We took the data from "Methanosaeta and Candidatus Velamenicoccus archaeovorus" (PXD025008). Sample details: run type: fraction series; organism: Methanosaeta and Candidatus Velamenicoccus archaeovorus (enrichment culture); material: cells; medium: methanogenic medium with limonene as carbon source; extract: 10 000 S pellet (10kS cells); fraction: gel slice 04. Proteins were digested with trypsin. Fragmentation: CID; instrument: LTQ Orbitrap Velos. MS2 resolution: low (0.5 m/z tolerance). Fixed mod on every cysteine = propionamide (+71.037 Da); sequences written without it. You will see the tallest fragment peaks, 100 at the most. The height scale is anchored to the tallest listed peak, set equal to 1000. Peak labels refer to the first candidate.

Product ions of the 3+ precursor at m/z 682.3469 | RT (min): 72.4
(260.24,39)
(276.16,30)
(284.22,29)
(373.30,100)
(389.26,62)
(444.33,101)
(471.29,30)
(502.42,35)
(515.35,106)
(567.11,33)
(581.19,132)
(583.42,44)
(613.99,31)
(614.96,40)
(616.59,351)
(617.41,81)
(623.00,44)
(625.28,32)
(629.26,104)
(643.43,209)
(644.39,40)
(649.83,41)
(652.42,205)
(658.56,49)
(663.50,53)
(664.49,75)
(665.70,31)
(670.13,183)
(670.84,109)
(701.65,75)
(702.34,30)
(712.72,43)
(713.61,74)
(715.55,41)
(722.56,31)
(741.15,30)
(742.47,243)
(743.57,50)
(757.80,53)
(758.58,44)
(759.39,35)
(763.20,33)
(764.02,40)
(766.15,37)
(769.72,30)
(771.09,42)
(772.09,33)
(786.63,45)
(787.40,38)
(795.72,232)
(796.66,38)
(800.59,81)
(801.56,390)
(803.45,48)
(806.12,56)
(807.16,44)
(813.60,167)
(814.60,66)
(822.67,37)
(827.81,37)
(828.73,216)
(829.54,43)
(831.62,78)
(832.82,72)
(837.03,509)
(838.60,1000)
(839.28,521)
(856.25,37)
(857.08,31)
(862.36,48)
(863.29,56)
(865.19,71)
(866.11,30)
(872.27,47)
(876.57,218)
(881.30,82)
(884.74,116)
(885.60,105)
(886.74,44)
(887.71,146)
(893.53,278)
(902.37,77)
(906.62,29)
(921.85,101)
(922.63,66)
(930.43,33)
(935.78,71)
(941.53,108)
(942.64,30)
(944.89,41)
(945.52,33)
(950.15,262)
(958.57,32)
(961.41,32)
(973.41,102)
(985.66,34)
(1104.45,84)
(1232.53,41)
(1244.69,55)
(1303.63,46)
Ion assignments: y2 +IK at 260.24, y3 +I at 373.30, y4 +A at 444.33, y5 +A at 515.35, y6 +Q at 643.43, y7 +V at 742.47, y8 +A at 813.60, y10 +GA at 941.53, y10 2+ at 471.29, y16 2+ at 838.60, y17 2+ +P at 887.71, b6 at 629.26, b7 +C at 803.45, b8 +V at 902.37, b9 +A at 973.41, b10 +M at 1104.45, b11 2+ +G at 581.19, b12 +A at 1232.53, b12 2+ at 616.59, b13 +A at 1303.63, b13 2+ at 652.42, b16 2+ +VQA at 801.56, b17 2+ +A at 837.03, b18 2+ +I at 893.53, b19 2+ +I at 950.15, y9 or b18-H2O 2+ at 884.74, y6 iso1 at 644.39, y7 iso1 at 743.57, y8 iso1 at 814.60, y10 iso1 at 942.64
ID: GVDPMECVAMGAAVQAAIIK
Confidence: 99%
Mods: only the fixed ones
Formula: C87H149N23O27S3
Calculated monoisotopic mass: 2044.0155 Da
Mass error: +1.6 ppm
Intensity explained: 53%
Order taken from the database: G1-D3, M5-E6